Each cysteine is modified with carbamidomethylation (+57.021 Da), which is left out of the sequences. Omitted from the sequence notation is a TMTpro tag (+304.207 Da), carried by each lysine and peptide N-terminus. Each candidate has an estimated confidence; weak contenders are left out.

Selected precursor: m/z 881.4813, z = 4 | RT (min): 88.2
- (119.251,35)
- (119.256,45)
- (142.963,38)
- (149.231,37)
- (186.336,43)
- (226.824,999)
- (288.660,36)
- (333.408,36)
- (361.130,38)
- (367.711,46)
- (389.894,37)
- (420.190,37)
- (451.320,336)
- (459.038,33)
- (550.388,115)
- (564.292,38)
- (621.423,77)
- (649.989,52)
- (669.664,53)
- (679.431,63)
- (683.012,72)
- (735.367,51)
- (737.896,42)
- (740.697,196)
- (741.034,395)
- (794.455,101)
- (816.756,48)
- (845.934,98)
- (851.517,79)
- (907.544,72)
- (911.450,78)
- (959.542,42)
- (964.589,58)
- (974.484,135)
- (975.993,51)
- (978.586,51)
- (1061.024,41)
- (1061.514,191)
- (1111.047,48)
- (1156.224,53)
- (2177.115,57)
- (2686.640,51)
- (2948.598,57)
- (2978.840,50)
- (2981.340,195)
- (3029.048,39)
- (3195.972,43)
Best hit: DKPSYGM[+15.9949]ATDMQGNVVLLALDEVK (90%)
Precursor error: +0.8 ppm | Matched intensity: 23% | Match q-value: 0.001 | Precursor neutral mass: 3521.896 Da | Order taken from the database: D1-A8, T9-D10, Q12-N14, V15-L18
Labelled peaks:
y1: 451.320
y2: 550.388
y3: 679.431
b8^2+: 737.896
y4: 794.455
b10^2+: 845.934
y13^2+: 851.517
y5: 907.544
b11^2+: 911.450
y6: 978.586
b14^2+: 1061.024

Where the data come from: The proteins were cleaved with trypsin. Instrument of acquisition: Orbitrap Fusion Lumos.